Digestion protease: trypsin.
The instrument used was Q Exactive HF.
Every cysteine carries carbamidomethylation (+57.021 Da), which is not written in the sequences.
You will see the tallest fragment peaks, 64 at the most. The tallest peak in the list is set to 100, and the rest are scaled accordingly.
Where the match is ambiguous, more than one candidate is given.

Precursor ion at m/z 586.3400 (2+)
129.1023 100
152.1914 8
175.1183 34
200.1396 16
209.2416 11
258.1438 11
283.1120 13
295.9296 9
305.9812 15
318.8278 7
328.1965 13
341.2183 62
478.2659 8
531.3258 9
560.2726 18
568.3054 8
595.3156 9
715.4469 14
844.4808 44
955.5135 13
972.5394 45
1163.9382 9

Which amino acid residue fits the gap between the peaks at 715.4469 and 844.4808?
It works out to 129.0339, which fits glutamate (E) (residue mass 129.0426).

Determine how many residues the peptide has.
10 residues in total.

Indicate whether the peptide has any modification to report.
Negative.

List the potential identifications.
AKQEALVKER (fairly high)

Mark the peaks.
- y1, 175.1183
- b2, 200.1396
- internal-KE, 258.1438
- b3, 328.1965
- y8-NH3^2, 478.2659
- y4, 531.3258
- y6, 715.4469
- y7, 844.4808
- y8-NH3, 955.5135
- y8, 972.5394

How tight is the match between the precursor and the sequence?
theoretical_mz=586.3433; error=-5.6 ppm.

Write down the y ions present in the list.
y1, y4, y6, y7 and y8.